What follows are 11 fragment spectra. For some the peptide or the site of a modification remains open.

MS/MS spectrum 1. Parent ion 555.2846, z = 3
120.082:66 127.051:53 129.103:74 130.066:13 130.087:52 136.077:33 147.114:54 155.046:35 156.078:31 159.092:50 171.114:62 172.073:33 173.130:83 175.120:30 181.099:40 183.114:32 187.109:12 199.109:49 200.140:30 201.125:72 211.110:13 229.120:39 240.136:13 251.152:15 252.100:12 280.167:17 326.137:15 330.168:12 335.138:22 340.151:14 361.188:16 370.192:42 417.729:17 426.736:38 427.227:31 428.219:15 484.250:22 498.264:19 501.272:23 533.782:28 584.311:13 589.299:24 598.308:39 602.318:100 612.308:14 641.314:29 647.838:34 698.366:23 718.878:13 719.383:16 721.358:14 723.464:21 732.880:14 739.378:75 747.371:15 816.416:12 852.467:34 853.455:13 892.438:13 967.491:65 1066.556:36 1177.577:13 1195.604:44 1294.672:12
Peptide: GNPTVEVDIHTSN(-17.03)GIK - 0.70
Explained peaks:
| m/z | ion |
|---|---|
| 129.103 | y1-H2O |
| 130.087 | y1-NH3 |
| 147.114 | y1 |
| 155.046 | b2-NH3 |
| 171.114 | int(GI) |
| 172.073 | b2 |
| 173.130 | int(TV-CO) |
| 183.114 | int(TV-H2O) |
| 199.109 | y4-NH3(2+) |
| 201.125 | int(TV) |
| 211.110 | int(VE-H2O) |
| 229.120 | int(VE) |
| 251.152 | int(IH) |
| 252.100 | b3-NH3 |
| 330.168 | int(TVE) |
| 361.188 | y7-H2O(2+) |
| 370.192 | y7(2+) |
| 417.729 | y8-H2O(2+) |
| 426.736 | y8(2+) |
| 484.250 | y9(2+) |
| 498.264 | y14(3+) |
| 501.272 | y5 |
| 533.782 | y10(2+) |
| 584.311 | y6-H2O |
| 589.299 | y11-H2O(2+) |
| 598.308 | y11(2+) |
| 602.318 | y6 |
| 641.314 | int(PTVEVD) |
| 647.838 | y12(2+) |
| 698.366 | y13(2+) |
| 739.378 | y7 |
| 852.467 | y8 |
| 967.491 | y9 |
| 1066.556 | y10 |
| 1195.604 | y11 |
| 1294.672 | y12 |

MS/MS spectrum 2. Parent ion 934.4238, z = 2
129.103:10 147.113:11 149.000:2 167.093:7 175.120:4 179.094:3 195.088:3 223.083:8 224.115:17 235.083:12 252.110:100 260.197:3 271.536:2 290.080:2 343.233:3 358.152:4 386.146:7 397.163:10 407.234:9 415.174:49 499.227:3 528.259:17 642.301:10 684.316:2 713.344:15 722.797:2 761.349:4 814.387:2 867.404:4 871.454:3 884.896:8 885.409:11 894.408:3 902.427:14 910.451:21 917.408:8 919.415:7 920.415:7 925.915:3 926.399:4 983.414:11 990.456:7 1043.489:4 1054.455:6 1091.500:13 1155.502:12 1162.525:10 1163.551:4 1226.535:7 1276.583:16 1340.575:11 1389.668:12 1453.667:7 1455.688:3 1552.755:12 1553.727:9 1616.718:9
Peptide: GH(+57.02)YLNATAGTC(+57.02)EEM(+15.99)IK - 0.30; alternatively (+57.02)-GHYLNATAGTC(+57.02)EEM(+15.99)IK - 0.20; alternatively (+57.02)-GHYLNATAGTC(+57.02)EEM(+15.99)LK - 0.20
Explained peaks for the first candidate:
| m/z | ion |
|---|---|
| 129.103 | y1-H2O |
| 147.113 | y1 |
| 224.115 | a2 |
| 252.110 | b2 |
| 260.197 | y2 |
| 290.080 | int(C(+57.02)E) |
| 343.233 | y3-CH4SO |
| 358.152 | int(H(+57.02)Y) |
| 397.163 | b3-H2O |
| 407.234 | y3 |
| 415.174 | b3 |
| 528.259 | b4 |
| 642.301 | b5 |
| 713.344 | b6 |
| 722.797 | b13-NH3(2+) |
| 761.349 | y6-CH4SO |
| 814.387 | b7 |
| 867.404 | b8-H2O |
| 885.409 | b8 |
| 902.427 | precursor-CH4SO(2+) |
| 919.415 | y8-CH4SO |
| 920.415 | y8-CH4SO iso1 |
| 925.915 | precursor-NH3(2+) |
| 926.399 | y7 |
| 983.414 | y8 |
| 990.456 | y9-CH4SO |
| 1043.489 | b10 |
| 1054.455 | y9 |
| 1091.500 | y10-CH4SO |
| 1155.502 | y10 |
| 1226.535 | y11 |
| 1276.583 | y12-CH4SO |
| 1340.575 | y12 |
| 1389.668 | y13-CH4SO |
| 1453.667 | y13 |
| 1616.718 | y14 |

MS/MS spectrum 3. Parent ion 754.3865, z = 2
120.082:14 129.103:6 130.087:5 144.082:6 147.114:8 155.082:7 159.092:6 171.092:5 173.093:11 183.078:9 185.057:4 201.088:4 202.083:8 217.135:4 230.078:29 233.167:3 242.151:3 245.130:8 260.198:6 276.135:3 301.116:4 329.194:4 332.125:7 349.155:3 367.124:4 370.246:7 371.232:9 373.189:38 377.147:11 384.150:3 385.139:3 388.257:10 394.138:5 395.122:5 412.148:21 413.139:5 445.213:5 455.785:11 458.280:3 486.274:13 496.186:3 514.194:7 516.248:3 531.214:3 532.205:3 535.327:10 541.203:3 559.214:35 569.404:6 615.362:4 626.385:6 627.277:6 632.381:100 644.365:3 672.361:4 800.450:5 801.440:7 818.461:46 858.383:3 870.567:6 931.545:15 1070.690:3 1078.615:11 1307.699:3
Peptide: EAN(+0.98)NFLWPFQLK - 0.60; alternatively EANN(+0.98)FLWPFQLK - 0.40
These differ only in where the modification sits.
Explained peaks for the first candidate:
| m/z | ion |
|---|---|
| 120.082 | immonium F |
| 129.103 | y1-H2O |
| 130.087 | y1-NH3 |
| 147.114 | y1 |
| 159.092 | immonium W |
| 173.093 | a2 |
| 183.078 | b2-H2O |
| 201.088 | b2 |
| 202.083 | int(N(+0.98)N-CO) |
| 217.135 | int(PF-CO) |
| 230.078 | int(N(+0.98)N) |
| 242.151 | int(QL) |
| 245.130 | int(PF) |
| 260.198 | y2 |
| 276.135 | int(FQ) |
| 301.116 | int(AN(+0.98)N) |
| 370.246 | y3-H2O |
| 371.232 | y3-NH3 |
| 373.189 | int(PFQ) |
| 377.147 | int(N(+0.98)NF) |
| 388.257 | y3 |
| 412.148 | b4-H2O |
| 486.274 | int(PFQL) |
| 535.327 | y4 |
| 559.214 | b5-H2O |
| 632.381 | y5 |
| 801.440 | y6-NH3 |
| 818.461 | y6 |
| 858.383 | b7-H2O |
| 931.545 | y7 |
| 1078.615 | y8 |

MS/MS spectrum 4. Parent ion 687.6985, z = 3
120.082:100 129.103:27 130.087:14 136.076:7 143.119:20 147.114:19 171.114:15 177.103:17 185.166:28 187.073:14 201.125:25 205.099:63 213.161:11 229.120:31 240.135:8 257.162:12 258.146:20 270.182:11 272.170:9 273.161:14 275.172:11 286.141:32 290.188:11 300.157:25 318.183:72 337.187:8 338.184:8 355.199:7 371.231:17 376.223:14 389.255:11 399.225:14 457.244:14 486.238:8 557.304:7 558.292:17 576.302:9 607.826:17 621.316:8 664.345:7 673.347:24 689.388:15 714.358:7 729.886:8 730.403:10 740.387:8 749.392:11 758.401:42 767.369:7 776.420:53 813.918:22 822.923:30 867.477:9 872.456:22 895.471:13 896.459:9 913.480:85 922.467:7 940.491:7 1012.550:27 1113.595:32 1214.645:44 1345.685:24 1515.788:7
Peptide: FGIVEGLMTTVHSIT(+27.99)ATQK - 0.85
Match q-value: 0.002 | Order not fixed by the main ion series: F1-G2, T15-A16
Explained peaks:
| m/z | ion |
|---|---|
| 120.082 | immonium F |
| 129.103 | y1-H2O |
| 130.087 | y1-NH3 |
| 143.119 | int(GI-CO) |
| 147.114 | y1 |
| 171.114 | int(GI) |
| 177.103 | a2 |
| 185.166 | int(IV-CO) |
| 187.073 | int(EG) |
| 201.125 | int(TV) |
| 205.099 | b2 |
| 213.161 | int(IV) |
| 229.120 | int(VE) |
| 257.162 | y2-H2O |
| 258.146 | y2-NH3 |
| 270.182 | int(GIV) |
| 275.172 | y2 |
| 286.141 | int(VEG) |
| 290.188 | a3 |
| 300.157 | int(EGL) |
| 318.183 | b3 |
| 338.184 | int(TVH) |
| 376.223 | y3 |
| 399.225 | int(GIVE) |
| 457.244 | y8(2+) |
| 557.304 | y10(2+) |
| 558.292 | y5-H2O |
| 576.302 | y5 |
| 607.826 | y11(2+) |
| 664.345 | y12-H2O(2+) |
| 673.347 | y12(2+) |
| 689.388 | y6 |
| 729.886 | y13(2+) |
| 749.392 | y14-H2O(2+) |
| 758.401 | y14(2+) |
| 776.420 | y7 |
| 813.918 | y15-H2O(2+) |
| 822.923 | y15(2+) |
| 872.456 | y16(2+) |
| 895.471 | y8-H2O |
| 896.459 | y8-NH3 |
| 913.480 | y8 |
| 1012.550 | y9 |
| 1113.595 | y10 |
| 1214.645 | y11 |
| 1345.685 | y12 |
| 1515.788 | y14 |

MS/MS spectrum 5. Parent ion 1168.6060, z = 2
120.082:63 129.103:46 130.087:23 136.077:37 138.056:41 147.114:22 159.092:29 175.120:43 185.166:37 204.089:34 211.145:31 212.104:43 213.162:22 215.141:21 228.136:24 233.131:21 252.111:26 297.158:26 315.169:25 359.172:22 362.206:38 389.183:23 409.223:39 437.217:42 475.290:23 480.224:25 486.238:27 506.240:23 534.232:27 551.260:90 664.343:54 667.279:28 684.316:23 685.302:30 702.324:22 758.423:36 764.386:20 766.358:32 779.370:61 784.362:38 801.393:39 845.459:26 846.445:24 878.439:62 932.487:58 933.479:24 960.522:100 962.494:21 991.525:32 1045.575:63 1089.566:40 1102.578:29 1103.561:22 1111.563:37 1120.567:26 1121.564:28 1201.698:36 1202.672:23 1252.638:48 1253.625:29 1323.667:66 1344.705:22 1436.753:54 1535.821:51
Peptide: VTNWSNVVIAYEPVW(+31.99)AIGTGK - 0.85
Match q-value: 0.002 | Order not fixed by the main ion series: V1-N3, W4-N6, P13-A16, G18-G20
Explained peaks:
| m/z | ion |
|---|---|
| 129.103 | y1-H2O |
| 130.087 | y1-NH3 |
| 136.077 | immonium Y |
| 147.114 | y1 |
| 159.092 | immonium W |
| 297.158 | b3-H2O |
| 315.169 | b3 |
| 362.206 | y4 |
| 389.183 | int(VW(+31.99)A) |
| 475.290 | y5 |
| 486.238 | int(PVW(+31.99)A) |
| 684.316 | b6-H2O |
| 685.302 | b6-NH3 |
| 702.324 | b6 |
| 784.362 | b7-NH3 |
| 801.393 | b7 |
| 845.459 | y8-H2O |
| 846.445 | y8-NH3 |
| 960.522 | y9 |
| 1089.566 | y10 |
| 1252.638 | y11 |
| 1323.667 | y12 |
| 1436.753 | y13 |
| 1535.821 | y14 |

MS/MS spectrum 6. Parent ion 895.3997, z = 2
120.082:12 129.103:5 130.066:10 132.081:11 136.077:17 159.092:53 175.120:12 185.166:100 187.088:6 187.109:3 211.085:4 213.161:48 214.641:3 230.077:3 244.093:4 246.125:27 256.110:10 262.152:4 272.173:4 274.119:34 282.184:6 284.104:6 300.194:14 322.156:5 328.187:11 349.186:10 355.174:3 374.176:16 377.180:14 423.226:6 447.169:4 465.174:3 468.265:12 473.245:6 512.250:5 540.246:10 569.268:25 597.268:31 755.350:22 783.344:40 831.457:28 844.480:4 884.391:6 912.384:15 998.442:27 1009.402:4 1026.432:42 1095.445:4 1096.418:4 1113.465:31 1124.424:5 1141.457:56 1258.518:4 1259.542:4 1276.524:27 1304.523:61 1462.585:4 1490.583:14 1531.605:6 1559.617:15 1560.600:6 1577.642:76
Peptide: LVSWYDNEWGYS(+27.99)SR - 0.80
Explained peaks:
| m/z | ion |
|---|---|
| 136.077 | immonium Y |
| 159.092 | immonium W |
| 175.120 | y1 |
| 185.166 | a2 |
| 187.109 | int(VS) |
| 213.161 | b2 |
| 230.077 | int(DN) |
| 244.093 | int(NE) |
| 246.125 | int(SW-CO) |
| 256.110 | int(SW-H2O) |
| 262.152 | y2 |
| 274.119 | int(SW) |
| 282.184 | b3-H2O |
| 300.194 | b3 |
| 377.180 | y3 |
| 468.265 | b4-H2O |
| 540.246 | y4 |
| 597.268 | y5 |
| 783.344 | y6 |
| 912.384 | y7 |
| 1009.402 | y8-NH3 |
| 1026.432 | y8 |
| 1124.424 | y9-NH3 |
| 1141.457 | y9 |
| 1304.523 | y10 |
| 1490.583 | y11 |
| 1559.617 | y12-H2O |
| 1560.600 | y12-NH3 |
| 1577.642 | y12 |

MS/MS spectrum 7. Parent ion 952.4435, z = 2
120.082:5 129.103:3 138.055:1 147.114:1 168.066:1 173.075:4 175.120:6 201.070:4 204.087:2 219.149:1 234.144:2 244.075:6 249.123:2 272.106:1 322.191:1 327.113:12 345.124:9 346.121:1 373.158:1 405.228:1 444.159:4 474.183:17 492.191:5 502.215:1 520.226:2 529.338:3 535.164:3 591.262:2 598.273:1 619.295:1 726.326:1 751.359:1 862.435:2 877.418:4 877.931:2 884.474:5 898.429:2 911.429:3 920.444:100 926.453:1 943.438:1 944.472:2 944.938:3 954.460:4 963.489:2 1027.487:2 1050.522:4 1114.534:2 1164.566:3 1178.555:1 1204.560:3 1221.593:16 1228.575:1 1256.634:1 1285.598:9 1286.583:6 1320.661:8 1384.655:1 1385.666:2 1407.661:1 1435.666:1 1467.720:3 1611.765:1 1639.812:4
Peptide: MAS(-18.01)TFVGNSTSIQEM(+15.99)FR - 0.20; alternatively MAST(-18.01)FVGNSTSIQEM(+15.99)FR - 0.15
These differ only in where the modification sits.
Explained peaks for the first candidate:
| m/z | ion |
|---|---|
| 120.082 | immonium F |
| 175.120 | y1 |
| 272.106 | b3 |
| 322.191 | y2 |
| 373.158 | b4 |
| 405.228 | y3-CH4SO |
| 502.215 | b5-H2O |
| 520.226 | b5 |
| 598.273 | y4 |
| 619.295 | b6 |
| 726.326 | y5 |
| 877.931 | y16-H2O(2+) |
| 920.444 | precursor-CH4SO(2+) |
| 926.453 | y7 |
| 943.438 | precursor-H2O(2+) |
| 1027.487 | y8 |
| 1114.534 | y9 |
| 1164.566 | y10-CH4SO |
| 1178.555 | b12 |
| 1221.593 | y11-CH4SO |
| 1228.575 | y10 |
| 1285.598 | y11 |
| 1320.661 | y12-CH4SO |
| 1384.655 | y12 |
| 1385.666 | y12 iso1 |
| 1407.661 | a14 |
| 1435.666 | b14 |

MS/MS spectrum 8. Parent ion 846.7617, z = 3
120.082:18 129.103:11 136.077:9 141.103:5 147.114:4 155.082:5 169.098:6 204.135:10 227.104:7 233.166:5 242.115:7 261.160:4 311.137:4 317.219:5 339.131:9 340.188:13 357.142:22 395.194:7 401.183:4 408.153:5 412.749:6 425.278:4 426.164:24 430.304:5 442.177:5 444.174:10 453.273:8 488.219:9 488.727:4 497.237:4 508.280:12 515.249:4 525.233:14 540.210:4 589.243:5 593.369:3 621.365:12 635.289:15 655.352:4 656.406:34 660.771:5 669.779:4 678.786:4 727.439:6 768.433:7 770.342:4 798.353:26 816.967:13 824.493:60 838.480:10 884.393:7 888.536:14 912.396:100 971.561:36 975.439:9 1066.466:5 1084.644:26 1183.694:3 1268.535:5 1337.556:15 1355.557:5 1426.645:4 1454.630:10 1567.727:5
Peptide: M(+15.99)S(-18.01)IASFYNPGSDSVIFPAPELIGK - 0.70; alternatively M(+15.99)SIAS(-18.01)FYNPGSDSVIFPAPELIGK - 0.15
These differ only in where the modification sits.
Explained peaks for the first candidate:
| m/z | ion |
|---|---|
| 120.082 | immonium F |
| 129.103 | y1-H2O |
| 136.077 | immonium Y |
| 141.103 | int(PA-CO) |
| 147.114 | y1 |
| 155.082 | int(PG) |
| 169.098 | int(PA) |
| 204.135 | y2 |
| 227.104 | int(PE) |
| 233.166 | int(IF-CO) |
| 242.115 | int(PGS) |
| 261.160 | int(IF) |
| 317.219 | y3 |
| 340.188 | int(PEL) |
| 357.142 | int(PGSD) |
| 395.194 | int(PAPE) |
| 401.183 | b4 |
| 412.749 | y8(2+) |
| 430.304 | y4 |
| 444.174 | int(PGSDS) |
| 453.273 | int(PELI) |
| 488.219 | b5 |
| 508.280 | int(PAPEL) |
| 621.365 | int(PAPELI) |
| 635.289 | b6 |
| 656.406 | y6 |
| 727.439 | y7 |
| 798.353 | b7 |
| 824.493 | y8 |
| 912.396 | b8 |
| 971.561 | y9 |
| 1066.466 | b10 |
| 1084.644 | y10 |
| 1268.535 | b12 |
| 1337.556 | b13-H2O |
| 1355.557 | b13 |
| 1426.645 | a14 |
| 1454.630 | b14 |
| 1567.727 | b15 |

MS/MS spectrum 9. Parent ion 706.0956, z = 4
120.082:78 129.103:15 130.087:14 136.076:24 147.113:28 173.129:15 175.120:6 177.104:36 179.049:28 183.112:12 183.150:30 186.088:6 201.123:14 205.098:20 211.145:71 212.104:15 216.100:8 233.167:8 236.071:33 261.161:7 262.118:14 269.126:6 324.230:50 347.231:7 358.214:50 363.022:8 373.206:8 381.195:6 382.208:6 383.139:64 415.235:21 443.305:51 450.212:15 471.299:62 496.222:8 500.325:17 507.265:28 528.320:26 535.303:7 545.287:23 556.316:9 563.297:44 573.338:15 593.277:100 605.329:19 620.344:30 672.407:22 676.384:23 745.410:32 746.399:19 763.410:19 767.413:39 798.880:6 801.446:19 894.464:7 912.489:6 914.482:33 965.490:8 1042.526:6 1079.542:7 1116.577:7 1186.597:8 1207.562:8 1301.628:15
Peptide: HTGPGILSMANAGPNTN(+0.98)GSQFFIC(+57.02)TVK isolated at M+1 - 0.85
Order not fixed by the main ion series: H1-G5, A12-T16, G18-S19, T25-V26
Explained peaks:
| m/z | ion |
|---|---|
| 120.082 | immonium F |
| 129.103 | y1-H2O |
| 130.087 | y1-NH3 |
| 147.113 | y1 |
| 212.104 | int(GPG) |
| 269.126 | int(GPN) |
| 347.231 | y3 |
| 373.206 | b8-H2O(2+) |
| 382.208 | b8(2+) |
| 450.212 | b5 |
| 507.265 | y4 |
| 535.303 | a6 |
| 545.287 | b6-H2O |
| 563.297 | b6 |
| 620.344 | y5 |
| 676.384 | b7 |
| 745.410 | b8-H2O |
| 763.410 | b8 |
| 767.413 | y6 |
| 798.880 | y14-NH3(2+) |
| 894.464 | b9 |
| 914.482 | y7 |
| 965.490 | b10 |
| 1042.526 | y8 |
| 1079.542 | b11 |
| 1186.597 | y10 |
| 1301.628 | y11 |

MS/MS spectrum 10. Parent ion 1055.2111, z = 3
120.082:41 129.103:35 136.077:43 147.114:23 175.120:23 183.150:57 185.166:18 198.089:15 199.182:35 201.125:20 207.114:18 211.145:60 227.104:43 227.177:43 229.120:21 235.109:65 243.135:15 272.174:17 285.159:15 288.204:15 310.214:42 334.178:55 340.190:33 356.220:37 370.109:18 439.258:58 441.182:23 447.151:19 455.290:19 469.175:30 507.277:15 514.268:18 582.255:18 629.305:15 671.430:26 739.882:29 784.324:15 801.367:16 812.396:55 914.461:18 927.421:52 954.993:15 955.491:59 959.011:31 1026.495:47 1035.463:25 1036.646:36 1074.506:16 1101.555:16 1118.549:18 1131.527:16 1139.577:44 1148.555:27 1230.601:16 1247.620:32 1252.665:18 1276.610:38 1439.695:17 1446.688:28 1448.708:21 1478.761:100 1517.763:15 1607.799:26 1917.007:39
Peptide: YAVIC(+57.02)QENGLVPIVEPEILVDGS(+27.99)HDIQK - 0.30
Explained peaks:
| m/z | ion |
|---|---|
| 129.103 | y1-H2O |
| 136.077 | immonium Y |
| 147.114 | y1 |
| 183.150 | int(PI-CO) |
| 199.182 | int(IL-CO) |
| 201.125 | int(VE-CO) |
| 207.114 | a2 |
| 211.145 | int(PI) |
| 227.104 | int(EP) |
| 227.177 | int(IL) |
| 229.120 | int(VE) |
| 235.109 | b2 |
| 243.135 | int(EI) |
| 285.159 | int(NGL) |
| 310.214 | int(LVP) |
| 334.178 | b3 |
| 340.190 | int(PEI) |
| 356.220 | int(EIL) |
| 439.258 | int(PIVE) |
| 455.290 | int(EILV) |
| 739.882 | y13(2+) |
| 812.396 | y7 |
| 927.421 | y8 |
| 959.011 | y17(2+) |
| 1026.495 | y9 |
| 1035.463 | b9 |
| 1131.527 | b10-NH3 |
| 1139.577 | y10 |
| 1148.555 | b10 |
| 1230.601 | b11-NH3 |
| 1247.620 | b11 |
| 1252.665 | y11 |
| 1478.761 | y13 |
| 1607.799 | y14 |
| 1917.007 | y17 |

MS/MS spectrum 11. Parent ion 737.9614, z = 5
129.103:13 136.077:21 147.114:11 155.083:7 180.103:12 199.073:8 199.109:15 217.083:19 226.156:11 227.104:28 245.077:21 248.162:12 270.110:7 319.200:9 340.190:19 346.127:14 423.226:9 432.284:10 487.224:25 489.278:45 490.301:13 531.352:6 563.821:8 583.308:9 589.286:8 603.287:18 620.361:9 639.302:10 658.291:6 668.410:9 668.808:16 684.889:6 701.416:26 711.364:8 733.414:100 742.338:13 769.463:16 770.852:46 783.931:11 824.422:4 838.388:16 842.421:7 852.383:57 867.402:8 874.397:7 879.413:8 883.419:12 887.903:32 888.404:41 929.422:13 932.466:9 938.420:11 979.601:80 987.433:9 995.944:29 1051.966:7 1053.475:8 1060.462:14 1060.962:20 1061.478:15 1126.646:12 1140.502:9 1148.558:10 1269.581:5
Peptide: no confident match

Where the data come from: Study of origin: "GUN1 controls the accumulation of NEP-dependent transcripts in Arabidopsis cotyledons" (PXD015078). Derived from Arabidopsis thaliana. Soluble protein extracts from 6-day-old seedlings grown on plates with or without the plastid translation inhibitor lincomycin were analysed by DDA proteomics to find chloroplast transit peptide fragments. Wild type and gun1 mutants were compared; the runs here are wild type (Col-0) only. The sample was digested using trypsin. Measurements were performed with Q Exactive as the instrument.